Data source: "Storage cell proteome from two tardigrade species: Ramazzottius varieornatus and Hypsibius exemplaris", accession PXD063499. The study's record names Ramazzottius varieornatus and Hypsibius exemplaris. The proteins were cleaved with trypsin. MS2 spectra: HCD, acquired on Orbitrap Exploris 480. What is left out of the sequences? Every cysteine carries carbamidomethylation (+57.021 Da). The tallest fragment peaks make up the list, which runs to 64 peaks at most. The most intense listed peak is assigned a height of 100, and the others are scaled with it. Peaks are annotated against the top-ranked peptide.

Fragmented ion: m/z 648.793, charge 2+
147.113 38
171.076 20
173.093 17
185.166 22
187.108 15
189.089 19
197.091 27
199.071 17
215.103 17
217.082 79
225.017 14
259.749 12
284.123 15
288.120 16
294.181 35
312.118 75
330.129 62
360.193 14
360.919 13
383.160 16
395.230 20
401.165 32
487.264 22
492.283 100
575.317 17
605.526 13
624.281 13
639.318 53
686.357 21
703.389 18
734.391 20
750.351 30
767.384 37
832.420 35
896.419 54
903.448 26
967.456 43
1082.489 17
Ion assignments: 147.113 -> y1, 294.181 -> y2, 395.230 -> y3, 492.283 -> y4, 639.318 -> y5, 767.384 -> y6, 896.419 -> y7, 967.456 -> y8, 1082.489 -> y9, 215.103 -> b2, 330.129 -> b3, 401.165 -> b4, 575.317 -> y5-CH4SO, 750.351 -> y6-NH3, 832.420 -> y7-CH4SO, 197.091 -> b2-H2O, 312.118 -> b3-H2O, 383.160 -> b4-H2O, 187.108 -> a2, 189.089 -> int(TD-CO), 199.071 -> int(TD-H2O), 217.082 -> int(TD), 288.120 -> int(TDA)
Best candidate: [Acetyl]-ATDAEQM[Oxidation]PTFK - secure
PTMs: acetylation on the N-terminus and oxidation on M7
Chemical formula: C55H85N13O21S
Bonds covered: 9 of 10
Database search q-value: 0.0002
Protein: GTP-binding nuclear protein (RvY_11859-1, A0A1D1VHI4)
Stretches of unproven order: A1-T2